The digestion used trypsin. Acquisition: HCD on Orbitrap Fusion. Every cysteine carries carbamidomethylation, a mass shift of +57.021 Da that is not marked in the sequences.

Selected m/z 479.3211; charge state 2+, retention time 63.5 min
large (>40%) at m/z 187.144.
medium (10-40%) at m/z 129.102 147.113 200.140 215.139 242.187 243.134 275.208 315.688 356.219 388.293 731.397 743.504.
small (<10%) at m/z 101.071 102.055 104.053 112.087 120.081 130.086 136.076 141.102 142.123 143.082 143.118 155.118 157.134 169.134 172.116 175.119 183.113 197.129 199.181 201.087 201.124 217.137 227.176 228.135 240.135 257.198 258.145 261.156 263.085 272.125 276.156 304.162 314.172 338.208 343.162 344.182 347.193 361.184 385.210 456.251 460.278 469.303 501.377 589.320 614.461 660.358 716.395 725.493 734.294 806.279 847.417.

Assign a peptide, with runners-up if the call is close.
TLEIIIKK 0.99

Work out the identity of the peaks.
ion	m/z
E immonium	102.055
y1-H2O	129.102
y1-NH3	130.086
y1	147.113
a2	187.144
b2-H2O	197.129
b2	215.139
y2-H2O	257.198
y2	275.208
int. LEI-H2O	338.208
b3	344.182
int. LEI	356.219
y3	388.293
int. LEII	469.303
y4	501.377
y5	614.461
y6-H2O	725.493
y6	743.504

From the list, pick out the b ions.
b2 and b3.

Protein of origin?
Glutathione hydrolase proenzyme (ggt, D5REI2), residues 240 to 247.

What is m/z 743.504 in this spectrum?
m/z: 743.504 | Ion: y6 | Description: the last 6 residues (EIIIKK), charge 1+

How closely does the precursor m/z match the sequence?
The calculated m/z comes out at 479.3208, for an error of +0.7 ppm.